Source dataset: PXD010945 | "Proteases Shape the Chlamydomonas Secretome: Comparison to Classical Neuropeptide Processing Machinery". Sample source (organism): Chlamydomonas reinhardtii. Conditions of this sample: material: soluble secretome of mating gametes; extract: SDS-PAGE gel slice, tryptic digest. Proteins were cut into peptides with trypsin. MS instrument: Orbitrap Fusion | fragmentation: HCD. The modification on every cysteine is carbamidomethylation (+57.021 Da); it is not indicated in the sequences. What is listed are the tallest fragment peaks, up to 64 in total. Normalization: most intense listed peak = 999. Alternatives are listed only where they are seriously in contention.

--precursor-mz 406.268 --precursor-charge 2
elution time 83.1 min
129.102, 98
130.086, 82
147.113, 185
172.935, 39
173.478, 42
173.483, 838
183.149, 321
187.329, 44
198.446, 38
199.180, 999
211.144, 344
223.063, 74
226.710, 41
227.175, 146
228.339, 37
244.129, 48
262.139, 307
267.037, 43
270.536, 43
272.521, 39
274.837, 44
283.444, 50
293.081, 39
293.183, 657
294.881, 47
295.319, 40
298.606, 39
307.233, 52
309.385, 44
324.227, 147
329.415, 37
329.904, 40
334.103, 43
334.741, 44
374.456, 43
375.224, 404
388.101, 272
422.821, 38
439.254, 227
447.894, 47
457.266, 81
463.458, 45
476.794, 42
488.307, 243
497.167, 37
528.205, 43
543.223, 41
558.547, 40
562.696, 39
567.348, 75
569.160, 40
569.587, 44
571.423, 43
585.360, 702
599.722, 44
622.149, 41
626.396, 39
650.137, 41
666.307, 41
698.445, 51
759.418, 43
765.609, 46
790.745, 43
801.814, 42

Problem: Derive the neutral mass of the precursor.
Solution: Computed: 810.521 Da. Method: (m/z − 1.00728) × 2.

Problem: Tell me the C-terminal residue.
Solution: Lysine (K)

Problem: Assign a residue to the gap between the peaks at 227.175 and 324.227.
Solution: Measured gap 97.052 versus residue mass 97.053: a match to proline (P).

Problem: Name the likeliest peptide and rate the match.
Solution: LLPLLDK (0.99)

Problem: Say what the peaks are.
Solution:
129.102	y1-H2O
130.086	y1-NH3
147.113	y1
183.149	internal LP-CO
199.180	a2
211.144	internal LP
227.175	b2
244.129	y2-H2O
262.139	y2
293.183	y5++
324.227	b3
375.224	y3
439.254	internal PLLD
488.307	y4
567.348	y5-H2O
585.360	y5
698.445	y6

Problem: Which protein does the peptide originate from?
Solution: Dihydroorotase, mitochondrial (CHLRE_11g467550v5, A0A2K3D822), residues 204 to 210; the same sequence is also encoded elsewhere (other genes: 1).

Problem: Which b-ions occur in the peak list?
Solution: b2 and b3.

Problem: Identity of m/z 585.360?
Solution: The peak at m/z 585.360 belongs to y5, i.e. the last 5 residues (PLLDK), charge 1+.